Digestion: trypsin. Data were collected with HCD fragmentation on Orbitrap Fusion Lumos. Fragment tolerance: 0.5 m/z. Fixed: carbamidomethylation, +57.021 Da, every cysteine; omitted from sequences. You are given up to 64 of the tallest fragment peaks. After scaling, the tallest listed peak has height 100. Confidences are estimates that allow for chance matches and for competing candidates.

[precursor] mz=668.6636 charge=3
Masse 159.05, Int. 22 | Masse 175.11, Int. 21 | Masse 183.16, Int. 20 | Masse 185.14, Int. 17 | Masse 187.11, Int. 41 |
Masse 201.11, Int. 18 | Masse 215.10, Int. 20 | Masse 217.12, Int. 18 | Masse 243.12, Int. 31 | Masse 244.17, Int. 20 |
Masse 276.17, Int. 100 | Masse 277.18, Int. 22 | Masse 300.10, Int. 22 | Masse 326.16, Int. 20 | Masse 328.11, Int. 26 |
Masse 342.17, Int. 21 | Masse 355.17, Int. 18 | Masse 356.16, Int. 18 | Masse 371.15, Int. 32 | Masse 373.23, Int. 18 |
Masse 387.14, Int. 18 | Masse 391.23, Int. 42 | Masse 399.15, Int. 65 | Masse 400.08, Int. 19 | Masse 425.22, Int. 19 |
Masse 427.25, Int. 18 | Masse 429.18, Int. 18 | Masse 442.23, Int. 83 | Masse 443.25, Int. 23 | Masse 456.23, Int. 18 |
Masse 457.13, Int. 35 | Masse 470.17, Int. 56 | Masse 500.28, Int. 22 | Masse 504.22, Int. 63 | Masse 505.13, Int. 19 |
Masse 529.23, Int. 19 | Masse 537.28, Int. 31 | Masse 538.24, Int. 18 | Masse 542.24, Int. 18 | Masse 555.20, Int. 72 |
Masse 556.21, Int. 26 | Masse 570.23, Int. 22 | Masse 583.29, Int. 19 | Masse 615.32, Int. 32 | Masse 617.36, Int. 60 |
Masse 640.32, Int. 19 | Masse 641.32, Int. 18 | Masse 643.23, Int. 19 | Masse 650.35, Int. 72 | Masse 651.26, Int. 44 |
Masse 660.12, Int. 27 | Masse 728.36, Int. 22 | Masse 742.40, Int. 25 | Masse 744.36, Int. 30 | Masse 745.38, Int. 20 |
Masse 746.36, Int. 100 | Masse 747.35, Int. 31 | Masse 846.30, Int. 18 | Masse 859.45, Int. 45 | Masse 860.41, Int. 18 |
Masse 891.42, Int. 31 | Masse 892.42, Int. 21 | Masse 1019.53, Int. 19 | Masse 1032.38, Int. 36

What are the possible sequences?
DGLNEMWADLLELIDTR - confident, 99%

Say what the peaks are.
ion	m/z
Imm-W	159.05
y1	175.11
y2	276.17
y3	391.23
y4	504.22
y4+i	505.13
b5	529.23
y5	617.36
b6-NH3	643.23
b6	660.12
y6-H2O	728.36
y6	746.36
y6+i	747.35
b7	846.30
y7	859.45
y7+i	860.41
b9	1032.38

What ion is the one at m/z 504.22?
m/z 504.22 represents y4, namely the last 4 residues (IDTR), charge 1+.

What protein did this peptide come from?
Spectrin beta chain, erythrocytic (SPTB, P11277), residues 1773 to 1789.

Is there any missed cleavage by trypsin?
It has none.